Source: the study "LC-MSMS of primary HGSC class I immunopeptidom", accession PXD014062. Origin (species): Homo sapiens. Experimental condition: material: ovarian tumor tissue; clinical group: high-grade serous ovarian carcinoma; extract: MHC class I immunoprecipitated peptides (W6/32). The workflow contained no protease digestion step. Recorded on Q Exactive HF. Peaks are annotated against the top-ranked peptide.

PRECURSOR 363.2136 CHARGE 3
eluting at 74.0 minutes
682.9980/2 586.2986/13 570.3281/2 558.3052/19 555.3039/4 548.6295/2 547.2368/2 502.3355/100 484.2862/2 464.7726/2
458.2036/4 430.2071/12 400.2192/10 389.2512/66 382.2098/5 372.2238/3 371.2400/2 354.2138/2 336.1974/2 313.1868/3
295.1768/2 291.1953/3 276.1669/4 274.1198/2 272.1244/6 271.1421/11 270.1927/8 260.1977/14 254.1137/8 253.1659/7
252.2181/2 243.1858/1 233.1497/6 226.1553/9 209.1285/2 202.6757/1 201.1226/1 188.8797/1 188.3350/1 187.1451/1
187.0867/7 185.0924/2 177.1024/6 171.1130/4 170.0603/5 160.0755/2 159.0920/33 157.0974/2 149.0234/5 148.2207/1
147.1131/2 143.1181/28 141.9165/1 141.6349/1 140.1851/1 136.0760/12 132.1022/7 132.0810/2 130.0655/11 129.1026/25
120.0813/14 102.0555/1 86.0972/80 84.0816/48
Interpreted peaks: imm. K-NH3 (84.0816) | imm. L/I (86.0972) | y1+ (132.1022) | b3++ (157.0974) | imm. W (159.0920) | int PS (185.0924) | b2-NH3+ (209.1285) | b2+ (226.1553) | y2+ (233.1497) | int PSS-H2O (254.1137) | int LR (270.1927) | int PSS (272.1244) | int SW (274.1198) | b3-H2O+ (295.1768) | b3+ (313.1868) | y5-NH3++ (336.1974) | y3-H2O+ (371.2400) | y3-NH3+ (372.2238) | b4-H2O+ (382.2098) | y3+ (389.2512) | b4+ (400.2192) | int PSSW (458.2036) | y4+ (502.3355) | a5+ (558.3052) | b5+ (586.2986)
Proposed sequence: KPSSWLRTL (confidence 99%)
PTMs: none
Formula: C50H82N14O13
Calculated monoisotopic mass: 1086.6186 Da
Precursor error: +0.4 ppm
Backbone bonds with an ion: 7 of 8
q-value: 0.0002
Protein: Ski oncogene (SKI, P12755)
Protein positions: 351-359
Species: Homo sapiens
Stretches of unproven order: K1-P2